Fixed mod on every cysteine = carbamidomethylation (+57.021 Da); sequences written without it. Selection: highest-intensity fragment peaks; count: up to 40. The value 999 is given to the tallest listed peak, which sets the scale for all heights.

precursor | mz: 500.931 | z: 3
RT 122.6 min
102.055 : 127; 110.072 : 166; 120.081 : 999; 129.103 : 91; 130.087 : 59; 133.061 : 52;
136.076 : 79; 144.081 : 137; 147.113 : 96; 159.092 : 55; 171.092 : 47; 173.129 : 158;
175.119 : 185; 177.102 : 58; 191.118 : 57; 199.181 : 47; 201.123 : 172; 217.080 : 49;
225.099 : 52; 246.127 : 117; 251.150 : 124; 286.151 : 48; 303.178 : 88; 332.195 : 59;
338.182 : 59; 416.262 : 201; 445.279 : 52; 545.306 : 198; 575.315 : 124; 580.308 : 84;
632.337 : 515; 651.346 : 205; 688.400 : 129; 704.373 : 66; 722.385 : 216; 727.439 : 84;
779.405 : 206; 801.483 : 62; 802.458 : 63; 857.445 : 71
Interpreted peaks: y1+ (175.119); y2+ (303.178); y3+ (416.262); y4+ (545.306); y5+ (632.337); y6+ (779.405); b2+ (251.150); b3+ (338.182); b5+ (580.308); b6+ (651.346); b7+ (722.385); y2-NH3+ (286.151); b7-H2O+ (704.373); internal SL-CO (173.129); internal SL (201.123); internal SE (217.080); internal HS (225.099); imm E (102.055); imm H (110.072); imm F (120.081)
Potential peptides: {"LHSLEAAFSELQR": "99%"}
Molecular formula: C66H105N19O21
Explained intensity: 72%
Bonds covered: 10 of 12
Source protein: Structural maintenance of chromosomes protein 2 (SMC2, Q90988)
Residues: 296-308
Observed mass: 1499.771 Da
Residues whose order the peaks leave open: L1-H2, L4-E5

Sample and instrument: A survey of the proteomes of about 100 taxonomically diverse organisms from all kingdoms of life (bacteria, archaea, protists, fungi, plants, animals), measured with one standardized workflow using a microstructured chromatography column. Eukaryotic digests were split into 8 high-pH reversed-phase fractions, while prokaryotes were measured as single runs. The data are used to compare proteome composition across species and to train peptide property prediction. Experimental condition: organism: Gallus gallus; fraction: high-pH fraction 7. The enzyme used for digestion was trypsin. The fragmentation method was HCD, and the measurements were made on Q Exactive.